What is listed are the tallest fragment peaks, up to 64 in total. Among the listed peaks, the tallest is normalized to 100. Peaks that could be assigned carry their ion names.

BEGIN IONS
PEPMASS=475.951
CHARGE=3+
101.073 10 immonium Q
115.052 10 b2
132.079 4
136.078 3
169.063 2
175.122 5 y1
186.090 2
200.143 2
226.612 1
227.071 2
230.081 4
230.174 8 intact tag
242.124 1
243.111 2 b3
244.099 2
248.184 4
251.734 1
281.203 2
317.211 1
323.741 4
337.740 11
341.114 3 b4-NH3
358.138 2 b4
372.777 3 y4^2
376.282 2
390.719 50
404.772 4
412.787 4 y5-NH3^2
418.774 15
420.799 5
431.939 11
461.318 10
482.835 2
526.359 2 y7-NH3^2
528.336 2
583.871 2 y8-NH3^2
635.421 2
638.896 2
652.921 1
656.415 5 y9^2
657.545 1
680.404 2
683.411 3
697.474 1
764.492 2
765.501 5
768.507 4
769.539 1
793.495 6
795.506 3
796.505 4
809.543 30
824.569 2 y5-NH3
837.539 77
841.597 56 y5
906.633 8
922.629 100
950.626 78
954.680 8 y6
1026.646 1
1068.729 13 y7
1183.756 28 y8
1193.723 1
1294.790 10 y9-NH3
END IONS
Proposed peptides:
* GGQDNIPVLK[+229.1629]R (confidence 0.99)
Formula: C59[13C]4H109N18[15N]O18
Explained intensity: 26%
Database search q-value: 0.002
Protein match: Sodium/potassium-transporting ATPase subunit alpha-3 (Atp1a3, Q6PIC6)
Position in protein: 425-435
Protein's organism: Mus musculus
Observed mass: 1424.831 Da
Residues the ladder does not order: V8-K10

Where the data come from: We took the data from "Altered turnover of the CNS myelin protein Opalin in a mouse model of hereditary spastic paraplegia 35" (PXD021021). The sample derives from Mus musculus. Recorded for this sample: material: brain myelin; mixed conditions: wild type and FA2H knockout at 6, 13 and 17 months. Protease: trypsin. The spectra were recorded on LTQ Orbitrap Velos. Fragment m/z values are singly charged equivalents where a charge could be assigned, and as recorded otherwise.